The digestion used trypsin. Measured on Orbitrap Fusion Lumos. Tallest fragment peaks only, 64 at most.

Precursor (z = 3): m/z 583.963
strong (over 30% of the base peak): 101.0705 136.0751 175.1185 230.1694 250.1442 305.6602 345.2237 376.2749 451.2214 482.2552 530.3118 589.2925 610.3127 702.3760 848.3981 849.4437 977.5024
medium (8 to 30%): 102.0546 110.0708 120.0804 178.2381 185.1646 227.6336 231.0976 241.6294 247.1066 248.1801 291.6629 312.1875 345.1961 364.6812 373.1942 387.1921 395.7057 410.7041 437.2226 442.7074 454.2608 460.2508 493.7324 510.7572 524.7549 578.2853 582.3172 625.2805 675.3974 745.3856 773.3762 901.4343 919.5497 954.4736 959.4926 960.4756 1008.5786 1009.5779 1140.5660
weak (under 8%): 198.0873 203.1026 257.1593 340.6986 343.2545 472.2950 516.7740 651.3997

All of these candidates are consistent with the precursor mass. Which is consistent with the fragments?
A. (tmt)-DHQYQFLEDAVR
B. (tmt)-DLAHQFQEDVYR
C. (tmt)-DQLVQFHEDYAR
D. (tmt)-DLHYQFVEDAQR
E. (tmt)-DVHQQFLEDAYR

Candidate A. Matching b and y ions: 18 for A, 2 for B, 2 for C, 3 for D and 2 for E.

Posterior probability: 99%
Peaks accounted for: immonium Q (101.07) | immonium E (102.05) | immonium H (110.07) | immonium F (120.08) | immonium Y (136.08) | y1 (175.12) | tag ion (230.17) | b2²⁺ (241.63) | y2-NH3 (257.16) | b3²⁺ (305.66) | b1 (345.20) | y3 (345.22) | b4²⁺ (387.19) | b5-NH3²⁺ (442.71) | b5²⁺ (451.22) | a2 (454.26) | y4 (460.25) | b2 (482.26) | b6²⁺ (524.75) | precursor-NH3³⁺ (578.29) | a3 (582.32) | y5 (589.29) | b3 (610.31) | y6 (702.38) | a4 (745.39) | b4 (773.38) | y7 (849.44) | b5 (901.43) | y8-H2O (959.49) | y8-NH3 (960.48) | y8 (977.50) | y9 (1140.57)